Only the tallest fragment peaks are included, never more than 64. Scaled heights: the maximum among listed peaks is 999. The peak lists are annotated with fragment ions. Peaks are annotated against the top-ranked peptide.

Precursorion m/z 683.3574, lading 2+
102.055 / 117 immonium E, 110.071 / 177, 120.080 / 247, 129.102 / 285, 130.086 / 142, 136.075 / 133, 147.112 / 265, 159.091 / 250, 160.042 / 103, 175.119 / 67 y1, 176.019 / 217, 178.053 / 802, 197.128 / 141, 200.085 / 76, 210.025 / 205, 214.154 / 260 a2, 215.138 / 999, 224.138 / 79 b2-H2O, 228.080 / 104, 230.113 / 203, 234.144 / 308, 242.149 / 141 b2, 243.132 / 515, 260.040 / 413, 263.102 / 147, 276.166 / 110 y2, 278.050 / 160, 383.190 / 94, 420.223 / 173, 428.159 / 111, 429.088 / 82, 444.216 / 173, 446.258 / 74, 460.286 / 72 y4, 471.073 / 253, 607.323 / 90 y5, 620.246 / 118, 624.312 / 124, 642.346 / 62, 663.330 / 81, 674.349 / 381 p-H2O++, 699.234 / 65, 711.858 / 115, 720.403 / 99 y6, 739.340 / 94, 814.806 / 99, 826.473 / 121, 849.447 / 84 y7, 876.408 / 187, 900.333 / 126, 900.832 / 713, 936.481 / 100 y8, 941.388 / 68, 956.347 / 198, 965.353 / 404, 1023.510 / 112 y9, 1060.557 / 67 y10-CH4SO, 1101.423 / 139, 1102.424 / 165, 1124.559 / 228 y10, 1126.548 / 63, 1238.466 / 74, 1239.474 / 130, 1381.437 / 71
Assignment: QLTSSELM(ox)AITR [99%]
Modified residues: oxidation on M8 | Matched intensity: 17% | Bond coverage: 9 of 11 | Protein match: Alpha-fetoprotein (AFP, P02771) | Protein positions: 441-452 | Precursor neutral mass: 1364.700 Da | Stretches of unproven order: Q1-L2, A9-I10

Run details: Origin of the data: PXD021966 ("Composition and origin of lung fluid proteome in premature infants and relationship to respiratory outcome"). This one is from Homo sapiens. The digesting enzyme was trypsin. The peptide ions were fragmented by HCD; the mass spectrometer was Q Exactive.